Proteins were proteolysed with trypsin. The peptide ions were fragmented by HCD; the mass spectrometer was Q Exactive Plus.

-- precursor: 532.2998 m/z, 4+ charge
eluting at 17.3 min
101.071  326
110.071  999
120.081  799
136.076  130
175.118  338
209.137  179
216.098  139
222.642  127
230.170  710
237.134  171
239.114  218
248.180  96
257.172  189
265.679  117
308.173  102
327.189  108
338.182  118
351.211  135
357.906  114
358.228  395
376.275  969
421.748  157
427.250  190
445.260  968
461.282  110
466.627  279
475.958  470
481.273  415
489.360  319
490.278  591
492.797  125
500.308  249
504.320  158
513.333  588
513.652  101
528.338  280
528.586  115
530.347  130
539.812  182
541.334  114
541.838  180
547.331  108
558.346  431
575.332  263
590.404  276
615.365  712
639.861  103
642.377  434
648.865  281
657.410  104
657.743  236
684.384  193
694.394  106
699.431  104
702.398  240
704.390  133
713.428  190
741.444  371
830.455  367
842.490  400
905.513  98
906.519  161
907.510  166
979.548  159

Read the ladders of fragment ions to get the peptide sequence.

The precursor ion at m/z 532.2998 carries charge 4+, so its neutral mass is 2125.170 Da.

Take water plus a proton (19.018) as the start and read the y series from the C-terminus:
y1 376.275: +357.257 = K(+229.16)
y2 513.333: +137.058 = H
y3 642.377: +129.044 = E
y4 741.444: +99.067 = V
y5 842.490: +101.046 = T
y6 979.548: +137.058 = H
Intact peptide (MH+) less the final y ion: 1146.63 = residues left unassigned

b series (read from the N-terminus; start 1.007, a proton):
b1 358.228: +357.221 = Q with the terminal +229.16
b2 445.260: +87.032 = S
b3 558.346: +113.086 = L/I
b4 615.365: +57.019 = G
b5 702.398: +87.033 = S
b6 830.455: +128.057 = Q

The complement of y 979.548 lies 317.18 from b 830.455: residues left unassigned

Partial sequence: (tmt)-QSLGSQ[317.18]HTVEHK(tmt). Leu and Ile weigh the same, so both are written L.

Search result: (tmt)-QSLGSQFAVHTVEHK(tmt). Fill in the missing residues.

FAV accounts for the 317.18 gap (calc. 317.174).
Total: 2125.169 Da calculated, 2125.170 Da from the precursor.

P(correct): 0.99
Explained peaks: [(376.275, "y1"), (513.333, "y2"), (257.172, "y2 2+"), (642.377, "y3"), (741.444, "y4"), (842.490, "y5"), (421.748, "y5 2+"), (979.548, "y6"), (490.278, "y6 2+"), (327.189, "y6 3+"), (539.812, "y7 2+"), (575.332, "y8 2+"), (648.865, "y9 2+"), (358.228, "b1"), (445.260, "b2"), (558.346, "b3"), (615.365, "b4"), (702.398, "b5"), (830.455, "b6"), (481.273, "y6-H2O 2+"), (639.861, "y9-H2O 2+"), (427.250, "b2-H2O"), (684.384, "b5-H2O"), (530.347, "a3"), (216.098, "int SQ"), (237.134, "int VH"), (239.114, "int HT"), (308.173, "int AVH"), (338.182, "int VHT"), (101.071, "Imm-Q"), (110.071, "Imm-H"), (120.081, "Imm-F"), (230.170, "intact tag")]